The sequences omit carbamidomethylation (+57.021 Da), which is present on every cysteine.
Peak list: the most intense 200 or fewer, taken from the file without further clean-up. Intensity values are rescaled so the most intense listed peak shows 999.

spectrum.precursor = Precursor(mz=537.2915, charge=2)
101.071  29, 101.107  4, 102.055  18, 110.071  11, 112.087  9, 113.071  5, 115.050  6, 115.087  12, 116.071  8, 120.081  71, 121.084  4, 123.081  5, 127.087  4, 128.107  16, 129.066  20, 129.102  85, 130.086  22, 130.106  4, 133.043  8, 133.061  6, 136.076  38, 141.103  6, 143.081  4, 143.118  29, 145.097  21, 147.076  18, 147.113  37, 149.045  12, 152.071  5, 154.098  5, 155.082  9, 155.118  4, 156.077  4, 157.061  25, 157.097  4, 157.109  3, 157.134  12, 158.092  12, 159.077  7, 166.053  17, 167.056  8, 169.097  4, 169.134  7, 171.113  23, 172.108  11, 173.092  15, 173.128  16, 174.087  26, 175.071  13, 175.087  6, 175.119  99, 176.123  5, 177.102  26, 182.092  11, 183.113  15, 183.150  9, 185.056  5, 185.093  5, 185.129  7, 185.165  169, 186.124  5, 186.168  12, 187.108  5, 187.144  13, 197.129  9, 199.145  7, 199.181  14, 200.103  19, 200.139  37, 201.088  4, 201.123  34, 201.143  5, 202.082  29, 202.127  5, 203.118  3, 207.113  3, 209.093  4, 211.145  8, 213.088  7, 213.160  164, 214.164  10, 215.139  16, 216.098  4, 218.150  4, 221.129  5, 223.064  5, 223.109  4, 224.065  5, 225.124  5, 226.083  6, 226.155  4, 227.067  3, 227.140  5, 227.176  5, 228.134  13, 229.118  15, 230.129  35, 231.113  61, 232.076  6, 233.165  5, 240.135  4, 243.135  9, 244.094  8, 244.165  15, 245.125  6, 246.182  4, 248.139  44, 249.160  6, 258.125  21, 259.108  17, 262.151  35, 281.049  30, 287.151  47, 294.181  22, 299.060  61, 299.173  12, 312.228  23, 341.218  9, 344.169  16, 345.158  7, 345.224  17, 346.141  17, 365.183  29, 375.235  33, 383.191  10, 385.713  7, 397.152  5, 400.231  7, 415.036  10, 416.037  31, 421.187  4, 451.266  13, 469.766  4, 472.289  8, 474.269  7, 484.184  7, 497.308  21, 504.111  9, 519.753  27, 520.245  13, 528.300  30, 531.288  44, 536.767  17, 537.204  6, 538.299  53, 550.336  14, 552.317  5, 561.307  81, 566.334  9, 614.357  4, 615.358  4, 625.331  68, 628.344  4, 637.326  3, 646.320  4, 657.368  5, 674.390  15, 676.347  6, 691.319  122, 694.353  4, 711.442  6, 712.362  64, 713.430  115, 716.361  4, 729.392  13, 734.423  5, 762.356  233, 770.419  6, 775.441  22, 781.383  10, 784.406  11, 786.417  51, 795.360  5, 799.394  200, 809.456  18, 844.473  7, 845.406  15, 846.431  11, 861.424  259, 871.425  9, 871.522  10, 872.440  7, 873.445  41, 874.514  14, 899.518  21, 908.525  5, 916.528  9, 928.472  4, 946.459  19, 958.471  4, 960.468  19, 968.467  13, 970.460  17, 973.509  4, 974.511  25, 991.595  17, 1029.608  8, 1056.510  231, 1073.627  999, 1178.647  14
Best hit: VLVACGEGLR, almost certain, 99%
Share of listed intensity explained: 23%
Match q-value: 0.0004
Measured neutral mass: 1072.568 Da
Order taken from the database: G8-L9
Explained peaks:
- y1, 175.119
- y3, 345.224
- y4, 474.269
- y5, 531.288
- y6, 691.319
- y7, 762.356
- y8, 861.424
- y9, 974.511
- b2, 213.160
- b3, 312.228
- y1-H2O, 157.109
- y1-NH3, 158.092
- a2, 185.165
- internal-GEG-H2O, 226.083
- internal-GEG, 244.094
- E immonium, 102.055
- R-NH3 immonium, 112.087
- C(cam) immonium, 133.043
- y1 iso1, 176.123
- a2 iso1, 186.168
- b2 iso1, 214.164

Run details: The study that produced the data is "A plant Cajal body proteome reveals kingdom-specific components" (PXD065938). This one is from Nicotiana benthamiana. Recorded for this sample: material: leaf nuclear fractions and isolated Cajal bodies; extract: fluorescence-activated sorted nuclei and particles, crosslink reversed; method: label-free, Orbitrap Exploris 480, top20 HCD; pooled peak list. The proteins were cleaved with trypsin. Multiply charged fragments may be listed at their singly charged m/z, since the data were charge-deconvoluted.